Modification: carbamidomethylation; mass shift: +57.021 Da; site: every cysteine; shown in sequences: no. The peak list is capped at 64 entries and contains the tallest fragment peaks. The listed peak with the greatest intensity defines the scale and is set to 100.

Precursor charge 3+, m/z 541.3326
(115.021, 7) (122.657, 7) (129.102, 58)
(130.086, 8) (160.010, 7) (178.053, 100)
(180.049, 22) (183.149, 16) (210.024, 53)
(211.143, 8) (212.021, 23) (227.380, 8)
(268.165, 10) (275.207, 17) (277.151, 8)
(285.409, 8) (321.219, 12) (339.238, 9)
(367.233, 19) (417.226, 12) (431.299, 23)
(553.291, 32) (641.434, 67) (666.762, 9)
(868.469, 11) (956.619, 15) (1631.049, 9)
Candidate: KVGMHITTIPIGVKK
Match confidence: 90%
Share of listed intensity explained: 50%
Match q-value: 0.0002
Stretches of unproven order: K1-H5, P10-I11, G12-V13
Assigned peaks:
ion	m/z
y1-H2O	129.102
y1-NH3	130.086
b2-NH3	211.143
b3-NH3	268.165
y2	275.207
b5(2+)	277.151
y6(2+)	321.219
int. PIGV	367.233
y4	431.299
b5	553.291
y6	641.434
b8	868.469
y9	956.619

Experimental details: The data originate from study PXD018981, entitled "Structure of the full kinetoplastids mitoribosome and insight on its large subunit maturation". Species in the dataset: Leishmania tarentolae and Trypanosoma cruzi cruzi. Enzyme: trypsin. Mass spectrometer: Q Exactive.